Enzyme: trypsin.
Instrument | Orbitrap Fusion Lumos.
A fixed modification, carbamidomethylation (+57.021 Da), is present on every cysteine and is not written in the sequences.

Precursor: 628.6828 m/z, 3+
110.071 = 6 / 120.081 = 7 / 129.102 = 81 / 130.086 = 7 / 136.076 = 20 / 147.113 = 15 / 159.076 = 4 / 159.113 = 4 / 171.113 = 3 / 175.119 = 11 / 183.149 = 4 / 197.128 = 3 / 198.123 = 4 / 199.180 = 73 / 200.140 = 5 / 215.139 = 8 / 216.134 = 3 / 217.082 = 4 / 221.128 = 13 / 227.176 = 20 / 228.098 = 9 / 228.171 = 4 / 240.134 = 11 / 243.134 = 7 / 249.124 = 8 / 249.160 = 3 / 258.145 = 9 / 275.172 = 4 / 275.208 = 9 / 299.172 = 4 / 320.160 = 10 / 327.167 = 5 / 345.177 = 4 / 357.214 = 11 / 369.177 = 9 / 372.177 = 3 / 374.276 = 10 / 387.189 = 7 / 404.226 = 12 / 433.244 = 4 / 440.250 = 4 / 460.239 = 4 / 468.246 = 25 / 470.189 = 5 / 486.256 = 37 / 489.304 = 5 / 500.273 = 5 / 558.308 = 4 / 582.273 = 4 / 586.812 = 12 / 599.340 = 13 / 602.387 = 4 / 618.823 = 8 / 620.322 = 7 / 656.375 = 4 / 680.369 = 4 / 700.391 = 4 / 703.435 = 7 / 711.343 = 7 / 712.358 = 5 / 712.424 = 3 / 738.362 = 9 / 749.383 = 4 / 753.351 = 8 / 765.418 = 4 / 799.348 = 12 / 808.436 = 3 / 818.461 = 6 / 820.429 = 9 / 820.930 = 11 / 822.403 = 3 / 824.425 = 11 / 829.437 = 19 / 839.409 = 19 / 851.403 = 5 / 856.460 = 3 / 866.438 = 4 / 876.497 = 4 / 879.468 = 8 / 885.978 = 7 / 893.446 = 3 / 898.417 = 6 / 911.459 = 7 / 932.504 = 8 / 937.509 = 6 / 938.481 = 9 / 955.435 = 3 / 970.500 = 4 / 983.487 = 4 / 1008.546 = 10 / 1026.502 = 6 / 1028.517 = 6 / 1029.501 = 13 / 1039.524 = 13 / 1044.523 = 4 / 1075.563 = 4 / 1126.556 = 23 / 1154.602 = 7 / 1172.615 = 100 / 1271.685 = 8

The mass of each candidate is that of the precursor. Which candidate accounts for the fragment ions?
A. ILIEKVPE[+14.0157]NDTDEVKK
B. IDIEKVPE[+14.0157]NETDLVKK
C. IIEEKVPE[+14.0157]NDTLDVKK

C

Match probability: 90%
Identified fragments:
y1-H2O	129.102
y1-NH3	130.086
y1	147.113
a2	199.180
b2	227.176
y2	275.208
EKV internal	357.214
EEK-H2O internal	369.177
IEE internal	372.177
y3	374.276
EEK internal	387.189
PE[+14.0157]ND internal	470.189
EEKV internal	486.256
y4	489.304
IEEK internal	500.273
y10(2+)	586.812
y5	602.387
y12(2+)	700.391
y6	703.435
b6	712.424
y7	818.461
y14-H2O(2+)	820.429
y14-NH3(2+)	820.930
y14(2+)	829.437
y15(2+)	885.978
y8	932.504
y9	1075.563
y10-H2O	1154.602
y10	1172.615
y11	1271.685